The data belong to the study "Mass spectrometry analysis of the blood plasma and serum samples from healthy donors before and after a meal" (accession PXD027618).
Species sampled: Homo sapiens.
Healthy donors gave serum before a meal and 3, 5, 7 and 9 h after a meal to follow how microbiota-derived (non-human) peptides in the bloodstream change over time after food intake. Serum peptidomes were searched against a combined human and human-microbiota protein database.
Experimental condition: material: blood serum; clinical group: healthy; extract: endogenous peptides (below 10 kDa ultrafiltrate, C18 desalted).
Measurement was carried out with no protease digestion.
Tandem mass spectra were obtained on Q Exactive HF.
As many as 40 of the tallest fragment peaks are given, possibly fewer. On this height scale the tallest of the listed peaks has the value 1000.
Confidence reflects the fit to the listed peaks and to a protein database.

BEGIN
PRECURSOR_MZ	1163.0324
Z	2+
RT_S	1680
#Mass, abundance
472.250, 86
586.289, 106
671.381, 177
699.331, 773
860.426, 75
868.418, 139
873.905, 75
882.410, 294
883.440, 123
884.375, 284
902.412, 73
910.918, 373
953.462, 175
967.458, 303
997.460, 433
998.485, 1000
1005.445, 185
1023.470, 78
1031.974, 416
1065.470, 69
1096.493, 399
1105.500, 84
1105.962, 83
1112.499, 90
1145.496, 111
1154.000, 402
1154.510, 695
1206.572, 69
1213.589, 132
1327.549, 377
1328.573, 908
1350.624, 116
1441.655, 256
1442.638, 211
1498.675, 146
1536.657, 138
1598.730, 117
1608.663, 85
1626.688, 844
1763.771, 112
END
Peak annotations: 884.375 [y8], 997.460 [y9], 1112.499 [y10], 1327.549 [y12], 1442.638 [y13], 1626.688 [y15], 1005.445 [y18(2+)], 472.250 [b4], 586.289 [b5], 883.440 [b8], 998.485 [b9], 1213.589 [b11], 1328.573 [b12], 1441.655 [b13], 1498.675 [b14], 1763.771 [b16], 882.410 [b16(2+)], 910.918 [b17(2+)], 967.458 [b18(2+)], 1031.974 [b19(2+)], 1096.493 [b20(2+)], 1608.663 [y15-18], 873.905 [b16-17(2+)], 902.412 [b17-17(2+)], 1023.470 [b19-17(2+)], 1154.000 [precursor-18(2+)], 1154.510 [precursor-17(2+)]
Candidate: SLDRNLPSDSQDLGQHGLEED
P(correct): 0.99
Formula: C94H149N29O40
Theoretical neutral mass: 2324.0517 Da
Share of listed intensity explained: 80%
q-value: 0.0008
Protein: Serglycin (SRGN, P10124)
Protein positions: 135-155
Taxon: Homo sapiens
Precursor neutral mass: 2324.050 Da